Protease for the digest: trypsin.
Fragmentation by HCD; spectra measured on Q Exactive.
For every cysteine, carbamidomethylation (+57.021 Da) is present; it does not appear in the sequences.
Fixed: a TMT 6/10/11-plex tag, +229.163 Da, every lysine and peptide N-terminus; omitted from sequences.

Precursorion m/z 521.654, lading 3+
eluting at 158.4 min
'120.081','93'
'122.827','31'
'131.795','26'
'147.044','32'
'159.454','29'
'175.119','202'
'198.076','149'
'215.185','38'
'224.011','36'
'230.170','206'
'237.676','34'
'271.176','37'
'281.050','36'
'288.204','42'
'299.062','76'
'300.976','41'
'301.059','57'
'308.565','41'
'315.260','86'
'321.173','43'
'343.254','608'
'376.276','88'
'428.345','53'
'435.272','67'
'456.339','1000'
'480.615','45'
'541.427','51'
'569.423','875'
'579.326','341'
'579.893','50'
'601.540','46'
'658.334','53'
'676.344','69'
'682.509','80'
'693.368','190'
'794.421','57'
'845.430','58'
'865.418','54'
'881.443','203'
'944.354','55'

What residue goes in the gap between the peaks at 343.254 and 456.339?
The separation is 113.085, consistent with leucine or isoleucine (L/I) at residue mass 113.084.

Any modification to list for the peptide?
No.

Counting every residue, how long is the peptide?
The peptide is 12 residues long.

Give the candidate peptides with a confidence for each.
LILISTNGSFIR, 0.99

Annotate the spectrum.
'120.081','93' F immonium
'122.827','31' unassigned
'131.795','26' unassigned
'147.044','32' unassigned
'159.454','29' unassigned
'175.119','202' y1
'198.076','149' unassigned
'215.185','38' unassigned
'224.011','36' unassigned
'230.170','206' intact tag
'237.676','34' unassigned
'271.176','37' y2-NH3
'281.050','36' unassigned
'288.204','42' y2
'299.062','76' unassigned
'300.976','41' unassigned
'301.059','57' unassigned
'308.565','41' unassigned
'315.260','86' a1
'321.173','43' unassigned
'343.254','608' b1
'376.276','88' unassigned
'428.345','53' a2
'435.272','67' y3
'456.339','1000' b2
'480.615','45' unassigned
'541.427','51' a3
'569.423','875' b3
'579.326','341' y5
'579.893','50' unassigned
'601.540','46' unassigned
'658.334','53' unassigned
'676.344','69' y6-NH3
'682.509','80' b4
'693.368','190' y6
'794.421','57' y7
'845.430','58' unassigned
'865.418','54' unassigned
'881.443','203' y8
'944.354','55' unassigned